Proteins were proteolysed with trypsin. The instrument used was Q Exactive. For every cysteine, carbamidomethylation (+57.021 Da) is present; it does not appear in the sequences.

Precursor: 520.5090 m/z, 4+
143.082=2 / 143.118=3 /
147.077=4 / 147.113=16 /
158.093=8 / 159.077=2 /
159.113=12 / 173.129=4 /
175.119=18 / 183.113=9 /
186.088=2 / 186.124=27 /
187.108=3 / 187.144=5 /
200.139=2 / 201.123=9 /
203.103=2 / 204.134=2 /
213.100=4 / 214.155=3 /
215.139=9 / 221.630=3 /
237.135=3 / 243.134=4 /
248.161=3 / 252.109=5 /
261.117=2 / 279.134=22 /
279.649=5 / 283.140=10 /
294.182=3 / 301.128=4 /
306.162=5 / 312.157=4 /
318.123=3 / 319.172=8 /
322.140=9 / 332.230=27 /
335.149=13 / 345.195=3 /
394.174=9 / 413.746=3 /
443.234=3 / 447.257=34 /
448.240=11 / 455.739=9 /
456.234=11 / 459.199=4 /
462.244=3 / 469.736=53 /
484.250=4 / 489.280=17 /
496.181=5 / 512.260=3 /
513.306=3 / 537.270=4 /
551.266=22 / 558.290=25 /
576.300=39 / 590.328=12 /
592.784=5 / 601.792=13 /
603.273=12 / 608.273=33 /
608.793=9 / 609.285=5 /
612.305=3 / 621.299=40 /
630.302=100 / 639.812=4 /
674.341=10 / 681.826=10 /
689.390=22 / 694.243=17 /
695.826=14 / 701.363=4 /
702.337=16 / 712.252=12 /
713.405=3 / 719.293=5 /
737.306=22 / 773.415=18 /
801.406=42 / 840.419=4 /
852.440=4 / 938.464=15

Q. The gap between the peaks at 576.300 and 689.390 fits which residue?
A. Spacing 113.090 -> leucine or isoleucine (L/I), residue mass 113.084.

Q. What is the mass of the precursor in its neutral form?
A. Taking the proton mass 1.00728 off the m/z and then multiplying by 4 gives 2078.007 Da.

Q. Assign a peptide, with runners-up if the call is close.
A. RGQTCVVHYTGMLEDGKK
Confidence in the match: 99%

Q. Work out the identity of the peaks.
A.
mz,ion
147.113,y1
332.230,y3
447.257,y4
576.300,y5
689.390,y6
345.195,y6++
639.812,y11++
443.234,b4
603.273,b5
702.337,b6
801.406,b7
938.464,b8
469.736,b8++
551.266,b9++
601.792,b10++
630.302,b11++
695.826,b12++
558.290,y5-H2O
279.649,y5-H2O++
592.784,b10-H2O++
621.299,b11-H2O++
674.341,a6
773.415,a7
158.093,int. GQ-CO
159.077,int. TG
186.088,int. GQ
186.124,int. GK
215.139,int. LE-CO
237.135,int. VH
243.134,int. LE
301.128,int. HY
322.140,int. YTG
459.199,int. HYTG
Probable co-eluting peptide: VAKVDVTEQTGLSGR/3 at m/z 520.62, with y1 175.119, y3 319.172, y5 489.280, b5 513.306, y6 590.328